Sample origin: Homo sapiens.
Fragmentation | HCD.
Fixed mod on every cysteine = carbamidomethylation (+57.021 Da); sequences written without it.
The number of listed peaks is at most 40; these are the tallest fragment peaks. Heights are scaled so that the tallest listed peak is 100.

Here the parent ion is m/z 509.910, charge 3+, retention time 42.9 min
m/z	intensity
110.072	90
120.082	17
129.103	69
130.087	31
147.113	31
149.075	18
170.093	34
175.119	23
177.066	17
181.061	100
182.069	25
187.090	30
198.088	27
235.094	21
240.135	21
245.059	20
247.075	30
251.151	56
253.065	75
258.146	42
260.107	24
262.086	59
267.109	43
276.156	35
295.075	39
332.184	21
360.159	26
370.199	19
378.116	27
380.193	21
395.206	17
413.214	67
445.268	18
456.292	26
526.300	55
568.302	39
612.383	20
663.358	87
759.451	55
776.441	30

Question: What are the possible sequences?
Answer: NM(ox)MMDLLHLHEK
Estimated confidence: 99%

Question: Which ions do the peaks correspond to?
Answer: {"immonium H": 110.07, "y5": 663.36, "y1-H2O": 129.10, "y3": 413.21, "b2": 262.09, "internal-LH": 251.15, "y4": 526.30, "internal-HE": 267.11, "y2-H2O": 258.15, "y9^2+": 568.30, "y2": 276.16, "y1": 147.11, "y1-NH3": 130.09, "internal-MD": 247.08, "y6": 776.44, "internal-MMD": 378.12, "b2-CH4SO": 198.09, "internal-MDL": 360.16, "internal-LHE": 380.19, "y5^2+": 332.18, "b2-NH3": 245.06, "y7^2+": 445.27, "y3-H2O": 395.21}

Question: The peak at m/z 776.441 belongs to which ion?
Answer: The signal at m/z 776.441 is annotated y6: the last 6 residues (LHLHEK), charge 1+.

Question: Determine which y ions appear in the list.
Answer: y1, y2, y3, y4, y5, y6, y7 and y9.

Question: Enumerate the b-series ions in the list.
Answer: b2.